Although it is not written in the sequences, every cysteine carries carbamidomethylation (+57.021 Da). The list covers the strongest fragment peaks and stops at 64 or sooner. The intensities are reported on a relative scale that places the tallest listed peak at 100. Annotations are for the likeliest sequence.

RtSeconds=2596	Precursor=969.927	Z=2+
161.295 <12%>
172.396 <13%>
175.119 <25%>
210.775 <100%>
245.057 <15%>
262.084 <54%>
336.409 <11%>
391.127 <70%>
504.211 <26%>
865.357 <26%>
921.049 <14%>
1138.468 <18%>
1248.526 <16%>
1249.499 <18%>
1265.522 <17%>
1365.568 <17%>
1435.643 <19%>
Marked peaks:
- 391.13: b3
- 262.08: b2
- 865.36: y8
- 504.21: b4
- 175.12: y1
- 1435.64: y14
- 1265.52: y12
- 1248.53: y12-NH3
- 245.06: b2-NH3
Rank 1: M(ox)NELAVQASNGTNSDTDR
Reliability: good
Formula: C74H123N25O34S
Monoisotopic mass: 1937.8385 Da
Intensity explained: 57%
Cleavages seen: 6 of 17
Precursor neutral mass: 1937.839 Da

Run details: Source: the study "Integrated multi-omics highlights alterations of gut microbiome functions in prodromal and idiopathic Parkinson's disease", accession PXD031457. Sample conditions: organism: human gut metagenome; material: feces; clinical group: idiopathic REM sleep behaviour disorder. The sample was digested using trypsin. The instrument in this experiment was Q Exactive HF.